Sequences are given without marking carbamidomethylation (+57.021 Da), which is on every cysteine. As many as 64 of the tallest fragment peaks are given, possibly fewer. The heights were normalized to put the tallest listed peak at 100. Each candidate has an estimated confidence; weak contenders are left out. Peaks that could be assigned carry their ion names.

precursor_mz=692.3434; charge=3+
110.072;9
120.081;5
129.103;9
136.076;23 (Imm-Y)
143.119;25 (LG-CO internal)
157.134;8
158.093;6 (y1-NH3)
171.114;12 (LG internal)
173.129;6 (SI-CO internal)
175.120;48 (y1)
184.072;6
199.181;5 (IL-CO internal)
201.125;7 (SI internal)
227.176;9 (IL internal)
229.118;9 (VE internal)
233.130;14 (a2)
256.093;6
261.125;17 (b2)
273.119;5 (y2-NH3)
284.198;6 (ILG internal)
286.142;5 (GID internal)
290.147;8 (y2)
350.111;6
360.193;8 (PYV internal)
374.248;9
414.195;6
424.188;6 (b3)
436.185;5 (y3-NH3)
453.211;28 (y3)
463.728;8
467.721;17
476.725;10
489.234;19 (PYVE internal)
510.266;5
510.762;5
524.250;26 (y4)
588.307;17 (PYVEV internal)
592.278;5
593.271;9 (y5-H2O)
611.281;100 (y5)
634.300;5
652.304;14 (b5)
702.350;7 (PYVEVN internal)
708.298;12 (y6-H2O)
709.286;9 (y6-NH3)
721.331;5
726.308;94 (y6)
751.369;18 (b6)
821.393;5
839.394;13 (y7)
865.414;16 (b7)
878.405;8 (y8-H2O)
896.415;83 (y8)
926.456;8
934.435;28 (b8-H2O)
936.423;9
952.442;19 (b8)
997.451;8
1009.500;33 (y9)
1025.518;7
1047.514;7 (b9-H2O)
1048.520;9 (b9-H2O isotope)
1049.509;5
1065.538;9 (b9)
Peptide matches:
1. YPYVEVNSILGIDSAYDR selected as M+1 (confidence 90%)
Modifications: none
Calculated monoisotopic mass: 2073.0055 Da
Explained intensity: 83%
Bond coverage: 15 of 17
From protein: UDP-glucose:glycoprotein glucosyltransferase 1 (UGGT1, Q9NYU2)
Neutral mass: 2074.008 Da (M+1 peak)

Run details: The sample under study is from Homo sapiens. Proteins were cut into peptides with trypsin. Ions fragmented via HCD.